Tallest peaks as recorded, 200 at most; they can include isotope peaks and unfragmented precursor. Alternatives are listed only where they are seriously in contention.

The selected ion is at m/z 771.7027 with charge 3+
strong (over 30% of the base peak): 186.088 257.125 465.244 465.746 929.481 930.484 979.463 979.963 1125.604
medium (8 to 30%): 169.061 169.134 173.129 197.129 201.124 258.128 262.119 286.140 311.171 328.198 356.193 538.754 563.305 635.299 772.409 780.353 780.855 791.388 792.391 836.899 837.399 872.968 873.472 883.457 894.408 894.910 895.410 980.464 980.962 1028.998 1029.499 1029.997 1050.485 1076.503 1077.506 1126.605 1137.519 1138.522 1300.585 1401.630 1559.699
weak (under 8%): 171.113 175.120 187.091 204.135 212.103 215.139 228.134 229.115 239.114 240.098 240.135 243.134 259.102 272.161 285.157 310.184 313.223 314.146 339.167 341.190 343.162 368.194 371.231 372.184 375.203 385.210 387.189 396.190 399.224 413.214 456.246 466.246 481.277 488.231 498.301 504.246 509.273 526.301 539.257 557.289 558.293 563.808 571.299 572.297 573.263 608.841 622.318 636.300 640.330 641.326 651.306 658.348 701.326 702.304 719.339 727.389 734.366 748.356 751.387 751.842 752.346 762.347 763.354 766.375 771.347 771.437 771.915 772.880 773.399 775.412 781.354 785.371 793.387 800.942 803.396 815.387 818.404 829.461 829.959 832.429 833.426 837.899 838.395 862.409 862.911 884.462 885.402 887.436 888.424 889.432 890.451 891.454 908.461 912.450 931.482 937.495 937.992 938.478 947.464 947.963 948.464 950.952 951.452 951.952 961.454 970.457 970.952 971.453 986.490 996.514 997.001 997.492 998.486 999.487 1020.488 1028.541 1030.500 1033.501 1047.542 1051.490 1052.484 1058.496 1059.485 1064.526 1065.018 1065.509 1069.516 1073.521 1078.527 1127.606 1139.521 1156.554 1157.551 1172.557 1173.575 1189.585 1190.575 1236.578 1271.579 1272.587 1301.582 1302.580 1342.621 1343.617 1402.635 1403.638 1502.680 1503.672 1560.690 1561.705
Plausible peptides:
  ANAVGIDLGTTYSC[+57.0215]VGVFM[+15.9949]HGK (confidence 0.99)
Mods: carbamidomethylation on C14 and oxidation on M19; Chemical formula: C100H157N27O32S2; Precursor error: -2.9 ppm; Intensity explained: 51%; Bonds covered: 19 of 21; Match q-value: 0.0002; Observed mass: 2312.086 Da
Peak annotations:
m/z 169.061: b2-NH3
m/z 171.113: AV internal
m/z 186.088: b2
m/z 187.091: b2 isotope
m/z 204.135: y2
m/z 228.134: AVG internal
m/z 239.114: b3-H2O
m/z 240.098: b3-NH3
m/z 257.125: b3
m/z 258.128: b3 isotope
m/z 272.161: LGT internal
m/z 285.157: NAV internal
m/z 286.140: GID internal
m/z 328.198: a4
m/z 339.167: b4-NH3
m/z 341.190: y3
m/z 356.193: b4
m/z 385.210: VGID internal
m/z 387.189: DLGT internal
m/z 399.224: GIDL internal
m/z 413.214: b5
m/z 488.231: y4
m/z 498.301: a6
m/z 509.273: b6-NH3
m/z 526.301: b6
m/z 571.299: y5-CH4SO
m/z 635.299: y5
m/z 636.300: y5 isotope
m/z 701.326: y12 2+
m/z 727.389: y7-CH4SO
m/z 734.366: y6
m/z 748.356: y14-CH4SO 2+
m/z 751.842: y13 2+
m/z 752.346: y13 2+ isotope
m/z 780.353: y14 2+
m/z 780.855: y14 2+ isotope
m/z 781.354: y14 2+ 2nd isotope
m/z 791.388: y7
m/z 792.391: y7 isotope
m/z 836.899: y15 2+
m/z 837.399: y15 2+ isotope
m/z 837.899: y15 2+ 2nd isotope
m/z 838.395: y15 2+ 3rd isotope
m/z 862.409: y16-CH4SO 2+
m/z 862.911: y16-CH4SO 2+ isotope
m/z 885.402: y16-H2O 2+
m/z 890.451: y8
m/z 891.454: y8 isotope
m/z 894.408: y16 2+
m/z 894.910: y16 2+ isotope
m/z 895.410: y16 2+ 2nd isotope
m/z 947.464: y18-CH4SO 2+
m/z 947.963: y18-CH4SO 2+ isotope
m/z 948.464: y18-CH4SO 2+ 2nd isotope
m/z 950.952: y17 2+
m/z 951.452: y17 2+ isotope
m/z 951.952: y17 2+ 2nd isotope
m/z 970.457: y18-H2O 2+
m/z 970.952: y18-H2O 2+ isotope
m/z 971.453: y18-H2O 2+ 2nd isotope
m/z 979.463: y18 2+
m/z 979.963: y18 2+ isotope
m/z 980.464: y18 2+ 2nd isotope
m/z 980.962: y18 2+ 3rd isotope
m/z 986.490: y9-CH4SO
m/z 997.001: y19-CH4SO 2+
m/z 1020.488: y19-NH3 2+
m/z 1028.998: y19 2+
m/z 1029.499: y19 2+ isotope
m/z 1029.997: y19 2+ 2nd isotope
m/z 1030.500: y19 2+ 3rd isotope
m/z 1050.485: y9
m/z 1051.490: y9 isotope
m/z 1052.484: y9 2nd isotope
m/z 1064.526: y20 2+
m/z 1065.018: y20 2+ isotope
m/z 1073.521: y10-CH4SO
m/z 1137.519: y10
m/z 1138.522: y10 isotope
m/z 1139.521: y10 2nd isotope
m/z 1236.578: y11-CH4SO
m/z 1300.585: y11
m/z 1301.582: y11 isotope
m/z 1302.580: y11 2nd isotope
m/z 1401.630: y12
m/z 1402.635: y12 isotope
m/z 1403.638: y12 2nd isotope
m/z 1502.680: y13
m/z 1503.672: y13 isotope
m/z 1559.699: y14
m/z 1560.690: y14 isotope
m/z 1561.705: y14 2nd isotope

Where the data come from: The study covers Caenorhabditis briggsae and Pristionchus pacificus. Recorded for this sample: material: whole animals (gravid adults); genotype: wild type; treatment: IgG control (rabbit IgG); time: adult; extract: immunoprecipitation. Protein cleavage by trypsin. Instrument used: Q Exactive Plus. Fragmentation used: HCD.